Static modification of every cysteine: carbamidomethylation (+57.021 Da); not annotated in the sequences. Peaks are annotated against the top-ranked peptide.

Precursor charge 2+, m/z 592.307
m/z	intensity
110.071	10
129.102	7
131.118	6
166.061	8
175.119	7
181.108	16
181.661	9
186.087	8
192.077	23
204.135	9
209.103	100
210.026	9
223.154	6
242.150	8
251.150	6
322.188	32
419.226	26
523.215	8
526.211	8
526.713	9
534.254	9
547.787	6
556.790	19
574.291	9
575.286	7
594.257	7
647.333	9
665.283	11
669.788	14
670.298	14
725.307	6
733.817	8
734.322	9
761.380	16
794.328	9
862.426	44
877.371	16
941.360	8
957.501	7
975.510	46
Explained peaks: 204.14 y2 +GK, 419.23 y5 +GGT, 534.25 y6 +D, 647.33 y7 +L, 761.38 y8 +N, 862.43 y9 +T, 975.51 y10 +L, 556.79 y11++ +H, 209.10 b2 +AH, 322.19 b3 +L, 129.10 y1-H2O, 957.50 y10-H2O, 547.79 y11-H2O++, 181.11 a2, 223.15 internal HL-CO, 251.15 internal HL, 110.07 imm(H)
Leading candidate: AHLTNLDGGTGK
Estimated probability: 0.99
Monoisotopic mass: 1182.5993 Da
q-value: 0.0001
Taxon: Mycobacterium tuberculosis
Measured neutral mass: 1182.599 Da
Order not shown by the fragments: G8-T10, G11-K12
Further peaks fit a co-eluting peptide: IQM(+15.99)EAAGMCR (2+), giving 175.12 y1, 242.15 b2, 523.22 y4, 665.28 y6, 794.33 y7, 941.36 y8

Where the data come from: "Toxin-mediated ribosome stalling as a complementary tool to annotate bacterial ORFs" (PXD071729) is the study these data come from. The biological source of the sample is Mycobacterium tuberculosis H37Rv. Proteins were digested with trypsin. Acquired on Orbitrap Eclipse.